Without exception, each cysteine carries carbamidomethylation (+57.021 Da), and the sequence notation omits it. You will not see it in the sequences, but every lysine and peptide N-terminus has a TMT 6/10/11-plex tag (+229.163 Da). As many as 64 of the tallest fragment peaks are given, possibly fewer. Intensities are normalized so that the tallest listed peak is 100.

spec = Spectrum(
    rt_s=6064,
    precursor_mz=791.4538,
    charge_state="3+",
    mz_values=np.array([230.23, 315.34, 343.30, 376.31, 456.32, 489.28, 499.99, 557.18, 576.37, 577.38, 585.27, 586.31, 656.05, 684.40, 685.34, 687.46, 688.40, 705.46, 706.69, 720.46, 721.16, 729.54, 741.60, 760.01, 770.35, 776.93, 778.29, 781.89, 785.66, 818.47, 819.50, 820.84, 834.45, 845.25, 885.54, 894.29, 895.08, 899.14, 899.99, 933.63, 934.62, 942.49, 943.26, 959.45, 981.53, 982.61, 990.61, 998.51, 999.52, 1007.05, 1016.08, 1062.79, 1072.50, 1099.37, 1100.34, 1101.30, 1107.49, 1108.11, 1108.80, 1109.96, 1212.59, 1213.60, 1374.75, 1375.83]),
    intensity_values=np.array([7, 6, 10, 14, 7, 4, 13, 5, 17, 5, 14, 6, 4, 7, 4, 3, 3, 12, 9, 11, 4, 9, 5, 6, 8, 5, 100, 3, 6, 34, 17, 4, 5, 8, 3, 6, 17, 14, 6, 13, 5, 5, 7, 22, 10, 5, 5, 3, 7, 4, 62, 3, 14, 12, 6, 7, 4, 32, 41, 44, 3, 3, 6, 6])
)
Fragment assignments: 376.31 -> y1 +K, 489.28 -> y2 +I, 576.37 -> y3 +S, 705.46 -> y4 +E, 818.47 -> y5 +I, 933.63 -> y6 +D, 1374.75 -> y10, 959.45 -> y15(2+), 343.30 -> b1 +I, 456.32 -> b2 +I, 585.27 -> b3 +E, 684.40 -> b4 +V, 499.99 -> b7(2+) +TGR, 656.05 -> b10(2+) +PSQ, 720.46 -> b11(2+) +E, 778.29 -> b12(2+) +D, 834.45 -> b13(2+) +I, 899.14 -> b14(2+) +E, 942.49 -> b15(2+) +S, 687.46 -> y4-H2O, 885.54 -> y14-H2O(2+), 981.53 -> b7-NH3, 315.34 -> a1, 577.38 -> y3+i, 586.31 -> b3+i, 685.34 -> b4+i, 819.50 -> y5+i, 934.62 -> y6+i, 982.61 -> b7-NH3+i, 1375.83 -> y10+i
Suggested sequence: IIEVTGRPSQEDIESIK
Probability correct: 99%
Modified residues: only the fixed ones | Bond coverage: 12 of 16 | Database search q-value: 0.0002 | Stretches of unproven order: T5-R7, P8-Q10

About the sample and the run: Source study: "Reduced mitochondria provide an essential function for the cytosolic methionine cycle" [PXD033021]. Source species: Paratrimastix pyriformis. The sample: material: cells; tmt channels: differential centrifugation subcellular fractions (LOPIT). The digesting enzyme was trypsin. The peptide ions were fragmented by CID; the mass spectrometer was Orbitrap Fusion. Expect fragment mass errors of up to 0.5 m/z.